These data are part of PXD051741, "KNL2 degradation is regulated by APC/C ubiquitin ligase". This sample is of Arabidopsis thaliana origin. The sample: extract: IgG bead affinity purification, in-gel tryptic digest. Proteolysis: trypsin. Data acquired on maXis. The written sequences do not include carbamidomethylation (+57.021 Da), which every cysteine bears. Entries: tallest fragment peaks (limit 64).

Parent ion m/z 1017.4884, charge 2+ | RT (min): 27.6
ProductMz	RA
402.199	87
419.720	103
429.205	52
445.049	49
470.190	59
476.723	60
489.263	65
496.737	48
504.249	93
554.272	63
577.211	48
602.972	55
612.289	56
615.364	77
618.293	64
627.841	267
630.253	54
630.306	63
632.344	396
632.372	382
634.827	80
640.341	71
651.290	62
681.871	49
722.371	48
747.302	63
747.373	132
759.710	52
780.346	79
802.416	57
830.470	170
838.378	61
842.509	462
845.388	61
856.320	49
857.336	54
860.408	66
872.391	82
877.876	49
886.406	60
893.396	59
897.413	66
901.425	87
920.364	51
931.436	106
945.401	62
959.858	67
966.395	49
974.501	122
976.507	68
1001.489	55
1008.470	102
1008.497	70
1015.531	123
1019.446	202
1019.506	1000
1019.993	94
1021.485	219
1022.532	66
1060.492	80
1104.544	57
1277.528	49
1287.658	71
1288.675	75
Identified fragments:
  504.249 y6
  632.344 y7
  747.373 y8
  974.501 y10
  1287.658 y13
  402.199 b4
  747.302 b7
  860.408 b8
  931.436 b9
  1060.492 b10
  886.406 b18-NH3 2+
  1008.497 precursor-H2O 2+
Peptide matches:
* SNVTETDIAEINDKGGSGAR (90%)
Theoretical neutral mass: 2032.9661 Da
Mass error: -1.9 ppm
Intensity explained: 19%
Backbone bonds with an ion: 8 of 19
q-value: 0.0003
Observed mass: 2032.962 Da
Residues the ladder does not order: S1-T4, E5-D7, I11-N12, G15-R20